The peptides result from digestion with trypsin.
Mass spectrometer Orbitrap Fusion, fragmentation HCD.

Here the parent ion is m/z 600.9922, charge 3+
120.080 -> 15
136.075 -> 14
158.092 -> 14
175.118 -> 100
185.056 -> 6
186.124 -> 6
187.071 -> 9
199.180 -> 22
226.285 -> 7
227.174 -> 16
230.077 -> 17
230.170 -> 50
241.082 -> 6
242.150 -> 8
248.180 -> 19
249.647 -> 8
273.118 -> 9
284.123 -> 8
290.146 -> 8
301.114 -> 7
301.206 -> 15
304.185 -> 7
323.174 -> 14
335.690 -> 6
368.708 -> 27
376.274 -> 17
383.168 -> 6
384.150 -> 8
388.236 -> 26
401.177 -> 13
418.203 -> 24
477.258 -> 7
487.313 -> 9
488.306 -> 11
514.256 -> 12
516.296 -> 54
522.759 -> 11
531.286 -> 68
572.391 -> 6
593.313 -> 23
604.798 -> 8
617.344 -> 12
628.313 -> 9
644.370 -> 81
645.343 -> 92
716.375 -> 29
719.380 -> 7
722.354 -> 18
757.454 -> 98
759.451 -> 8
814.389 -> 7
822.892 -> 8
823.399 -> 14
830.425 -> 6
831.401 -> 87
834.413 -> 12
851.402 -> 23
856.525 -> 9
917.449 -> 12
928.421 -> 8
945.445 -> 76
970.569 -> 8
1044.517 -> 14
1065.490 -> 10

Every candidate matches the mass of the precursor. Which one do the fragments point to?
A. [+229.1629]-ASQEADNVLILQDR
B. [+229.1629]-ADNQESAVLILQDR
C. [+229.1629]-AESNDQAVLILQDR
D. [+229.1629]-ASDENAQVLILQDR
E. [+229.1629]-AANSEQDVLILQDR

A, namely [+229.1629]-ASQEADNVLILQDR. Per candidate, the matched b and y ions number 16 for A, 10 for B, 10 for C, 11 for D and 11 for E.

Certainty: firm, 99%
Peak annotations:
- y1-NH3, 158.092
- y1, 175.118
- internal-AD, 187.071
- internal-LI-CO, 199.180
- internal-LI, 227.174
- internal-DN, 230.077
- intact tag, 230.170
- internal-LQ, 242.150
- y2-NH3, 273.118
- y2, 290.146
- internal-ADN, 301.114
- b1, 301.206
- b2, 388.236
- y3-NH3, 401.177
- y3, 418.203
- a3, 488.306
- y4-NH3, 514.256
- b3, 516.296
- y4, 531.286
- a4, 617.344
- b4-NH3, 628.313
- y5, 644.370
- b4, 645.343
- b5, 716.375
- y6, 757.454
- b6, 831.401
- y7, 856.525
- a7, 917.449
- b7-NH3, 928.421
- b7, 945.445
- y8, 970.569
- b8, 1044.517